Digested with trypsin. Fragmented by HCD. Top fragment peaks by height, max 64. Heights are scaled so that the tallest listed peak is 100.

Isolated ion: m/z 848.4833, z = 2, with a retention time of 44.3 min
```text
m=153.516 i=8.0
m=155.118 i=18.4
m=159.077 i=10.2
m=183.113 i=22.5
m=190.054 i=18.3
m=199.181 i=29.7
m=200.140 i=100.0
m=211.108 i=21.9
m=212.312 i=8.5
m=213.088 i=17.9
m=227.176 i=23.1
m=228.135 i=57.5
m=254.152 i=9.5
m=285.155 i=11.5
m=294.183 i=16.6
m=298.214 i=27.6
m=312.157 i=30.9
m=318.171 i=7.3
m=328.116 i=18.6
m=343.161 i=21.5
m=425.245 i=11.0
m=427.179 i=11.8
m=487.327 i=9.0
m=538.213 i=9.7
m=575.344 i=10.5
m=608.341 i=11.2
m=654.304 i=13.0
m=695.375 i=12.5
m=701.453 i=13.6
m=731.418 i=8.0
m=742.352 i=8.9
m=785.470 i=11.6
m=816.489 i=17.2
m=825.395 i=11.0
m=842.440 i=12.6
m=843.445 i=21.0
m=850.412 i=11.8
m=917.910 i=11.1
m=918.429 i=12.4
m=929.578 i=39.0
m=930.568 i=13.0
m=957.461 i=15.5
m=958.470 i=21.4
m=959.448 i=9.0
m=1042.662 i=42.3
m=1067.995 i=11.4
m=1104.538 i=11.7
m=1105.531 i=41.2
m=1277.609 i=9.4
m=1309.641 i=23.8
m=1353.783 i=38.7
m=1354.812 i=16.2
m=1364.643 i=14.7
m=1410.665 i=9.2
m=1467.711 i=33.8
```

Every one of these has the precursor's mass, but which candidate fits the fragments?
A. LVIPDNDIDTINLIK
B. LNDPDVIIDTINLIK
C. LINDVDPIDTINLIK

B, peptide LNDPDVIIDTINLIK. In terms of matched b and y ions, the counts are 4 for A, 9 for B and 5 for C.

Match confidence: 99%
Peak labels: y4 = 487.327; y6 = 701.453; y7 = 816.489; y8 = 929.578; y9 = 1042.662; y12 = 1353.783; b2 = 228.135; b3 = 343.161; b6 = 654.304; b2-NH3 = 211.108; b5-NH3 = 538.213; a2 = 200.140; int. PDV = 312.157; int. DPD = 328.116